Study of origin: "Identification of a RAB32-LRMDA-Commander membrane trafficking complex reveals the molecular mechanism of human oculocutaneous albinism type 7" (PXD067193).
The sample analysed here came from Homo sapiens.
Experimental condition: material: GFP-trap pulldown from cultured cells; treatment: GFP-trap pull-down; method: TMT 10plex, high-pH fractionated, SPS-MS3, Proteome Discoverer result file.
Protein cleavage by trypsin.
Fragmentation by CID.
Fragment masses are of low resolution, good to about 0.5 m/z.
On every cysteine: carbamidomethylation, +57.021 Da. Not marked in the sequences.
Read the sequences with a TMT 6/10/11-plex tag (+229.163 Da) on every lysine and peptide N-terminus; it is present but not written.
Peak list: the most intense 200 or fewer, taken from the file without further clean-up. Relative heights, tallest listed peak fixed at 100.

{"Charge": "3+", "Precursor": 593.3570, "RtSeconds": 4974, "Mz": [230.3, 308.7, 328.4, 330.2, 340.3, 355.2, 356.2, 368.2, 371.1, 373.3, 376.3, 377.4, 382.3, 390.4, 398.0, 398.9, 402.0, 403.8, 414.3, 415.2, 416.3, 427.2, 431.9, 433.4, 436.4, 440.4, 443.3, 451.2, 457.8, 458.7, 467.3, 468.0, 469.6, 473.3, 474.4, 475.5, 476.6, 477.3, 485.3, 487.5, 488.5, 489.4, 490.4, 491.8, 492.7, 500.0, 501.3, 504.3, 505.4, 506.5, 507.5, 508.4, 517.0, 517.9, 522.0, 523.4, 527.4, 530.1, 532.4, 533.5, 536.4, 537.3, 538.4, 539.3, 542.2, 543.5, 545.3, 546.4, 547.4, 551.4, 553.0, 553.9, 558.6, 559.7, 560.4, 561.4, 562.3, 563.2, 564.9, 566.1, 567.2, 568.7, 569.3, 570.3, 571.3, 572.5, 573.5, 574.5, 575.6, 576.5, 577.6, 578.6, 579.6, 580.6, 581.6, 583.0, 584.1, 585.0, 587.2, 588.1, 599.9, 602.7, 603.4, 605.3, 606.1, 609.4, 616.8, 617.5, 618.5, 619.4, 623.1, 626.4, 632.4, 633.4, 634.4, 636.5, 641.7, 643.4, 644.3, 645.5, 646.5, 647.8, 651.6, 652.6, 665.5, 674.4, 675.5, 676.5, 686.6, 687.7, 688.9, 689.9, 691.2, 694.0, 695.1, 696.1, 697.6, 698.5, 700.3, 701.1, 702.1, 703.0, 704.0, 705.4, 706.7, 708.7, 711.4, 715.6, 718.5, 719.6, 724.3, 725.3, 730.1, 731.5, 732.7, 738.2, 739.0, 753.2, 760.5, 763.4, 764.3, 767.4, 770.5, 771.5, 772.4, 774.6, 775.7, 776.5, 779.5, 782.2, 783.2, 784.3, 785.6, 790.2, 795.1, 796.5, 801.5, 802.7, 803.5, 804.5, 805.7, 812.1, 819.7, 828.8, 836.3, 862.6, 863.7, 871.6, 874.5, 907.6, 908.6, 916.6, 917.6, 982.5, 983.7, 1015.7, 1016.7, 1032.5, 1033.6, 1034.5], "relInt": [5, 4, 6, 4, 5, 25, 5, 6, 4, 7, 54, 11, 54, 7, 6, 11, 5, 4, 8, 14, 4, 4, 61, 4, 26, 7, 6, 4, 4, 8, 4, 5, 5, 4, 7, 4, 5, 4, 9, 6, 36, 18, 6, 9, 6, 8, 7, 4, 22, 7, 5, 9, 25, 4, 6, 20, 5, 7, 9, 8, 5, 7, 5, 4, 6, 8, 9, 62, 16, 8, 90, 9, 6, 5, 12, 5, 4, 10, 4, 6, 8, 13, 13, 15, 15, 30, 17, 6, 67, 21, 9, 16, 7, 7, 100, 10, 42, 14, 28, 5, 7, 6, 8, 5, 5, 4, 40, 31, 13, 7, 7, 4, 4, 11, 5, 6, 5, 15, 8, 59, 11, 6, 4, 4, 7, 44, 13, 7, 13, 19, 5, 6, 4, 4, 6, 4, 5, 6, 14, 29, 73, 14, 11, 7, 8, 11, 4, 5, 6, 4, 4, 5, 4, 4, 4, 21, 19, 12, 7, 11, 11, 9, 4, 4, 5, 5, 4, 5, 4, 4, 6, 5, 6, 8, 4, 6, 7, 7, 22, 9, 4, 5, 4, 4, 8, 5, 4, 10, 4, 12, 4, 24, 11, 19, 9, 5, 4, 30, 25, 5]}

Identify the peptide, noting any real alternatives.
LPEGHVLEGAGLK
Match confidence: almost certain, 99%

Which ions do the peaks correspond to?
y1 +K 376.3, y2 +L 489.4, y3 +G 546.4, y4 +A 617.5, y5 +G 674.4, y6 +E 803.5, y7 +L 916.6, y8 +V 1015.7, y8 2+ 508.4, b2 +LP 440.4, b3 +E 569.3, b4 +G 626.4, b5 +H 763.4, b5 2+ 382.3, b6 +V 862.6, b6 2+ 431.9, b7 2+ +L 488.5, b8 2+ +E 553.0, b9 2+ +G 581.6, b10 2+ +A 616.8, b11 2+ +G 645.5, b12 2+ +L 702.1, b3-H2O 551.4, y1 M+1 377.4, y2 M+1 490.4, y3 M+1 547.4, y4 M+1 618.5, y5 M+1 675.5, y6 M+1 804.5, y7 M+1 917.6, y8 M+1 1016.7

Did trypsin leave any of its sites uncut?
Zero missed sites.